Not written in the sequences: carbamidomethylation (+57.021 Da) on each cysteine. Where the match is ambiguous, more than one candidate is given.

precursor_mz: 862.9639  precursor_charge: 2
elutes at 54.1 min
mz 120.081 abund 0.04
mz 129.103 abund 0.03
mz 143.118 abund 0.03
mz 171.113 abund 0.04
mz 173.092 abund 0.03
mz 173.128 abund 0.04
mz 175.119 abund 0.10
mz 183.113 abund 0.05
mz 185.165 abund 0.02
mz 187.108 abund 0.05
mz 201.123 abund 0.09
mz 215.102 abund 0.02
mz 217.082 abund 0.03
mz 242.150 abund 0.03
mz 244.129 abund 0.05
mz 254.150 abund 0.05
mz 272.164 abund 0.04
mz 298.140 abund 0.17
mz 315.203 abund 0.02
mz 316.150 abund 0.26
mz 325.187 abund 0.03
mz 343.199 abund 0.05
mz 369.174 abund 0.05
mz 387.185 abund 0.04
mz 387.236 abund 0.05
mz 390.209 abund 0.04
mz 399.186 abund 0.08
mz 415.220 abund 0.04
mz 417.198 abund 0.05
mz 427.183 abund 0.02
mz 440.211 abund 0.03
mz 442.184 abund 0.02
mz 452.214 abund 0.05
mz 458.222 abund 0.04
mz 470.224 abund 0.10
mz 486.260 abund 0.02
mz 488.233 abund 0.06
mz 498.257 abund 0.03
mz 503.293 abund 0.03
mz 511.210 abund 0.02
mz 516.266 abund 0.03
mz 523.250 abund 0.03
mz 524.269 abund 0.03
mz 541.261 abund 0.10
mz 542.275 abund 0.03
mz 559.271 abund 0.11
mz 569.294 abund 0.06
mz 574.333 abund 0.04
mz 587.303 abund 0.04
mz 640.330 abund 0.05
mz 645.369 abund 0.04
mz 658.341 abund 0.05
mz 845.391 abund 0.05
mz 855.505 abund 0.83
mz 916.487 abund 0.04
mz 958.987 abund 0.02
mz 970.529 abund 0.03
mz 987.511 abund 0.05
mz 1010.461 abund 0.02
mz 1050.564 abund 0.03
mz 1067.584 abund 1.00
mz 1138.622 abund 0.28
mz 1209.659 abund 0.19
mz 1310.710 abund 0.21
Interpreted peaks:
| m/z | ion |
|---|---|
| 175.119 | y1 |
| 390.209 | y3 |
| 503.293 | y4 |
| 574.333 | y5 |
| 645.369 | y6 |
| 855.505 | y8 |
| 970.529 | y9 |
| 1067.584 | y10 |
| 1138.622 | y11 |
| 1209.659 | y12 |
| 1310.710 | y13 |
| 201.123 | b2 |
| 316.150 | b3 |
| 415.220 | b4 |
| 516.266 | b5 |
| 587.303 | b6 |
| 658.341 | b7 |
| 1050.564 | y10-NH3 |
| 183.113 | b2-H2O |
| 298.140 | b3-H2O |
| 498.257 | b5-H2O |
| 569.294 | b6-H2O |
| 640.330 | b7-H2O |
| 173.128 | a2 |
| 173.092 | int TA |
| 187.108 | int DV-CO |
| 215.102 | int DV |
| 217.082 | int TD |
| 244.129 | int TAA |
| 343.199 | int VTAA |
| 387.185 | int DVTA |
| 417.198 | int TDVT |
Leading candidate: VTDVTAAPDPLAALSQR [99%]
Formula: C74H125N21O26; Precursor mass error: +1.6 ppm; Explained intensity: 75%; Cleavages seen: 13 of 16; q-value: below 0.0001; Protein match: OxPP cycle protein opcA (FRAAL4577, Q0RH16); Position in protein: 143-159; Taxon: Frankia alni; Order not shown by the fragments: V1-T2, P10-L11, S15-Q16

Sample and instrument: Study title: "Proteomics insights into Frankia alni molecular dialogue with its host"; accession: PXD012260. The sample was obtained from Frankia alni ACN14a. Sample conditions: strain: ACN14a. Proteins were proteolysed with trypsin. The experiment used Q Exactive as its mass spectrometer.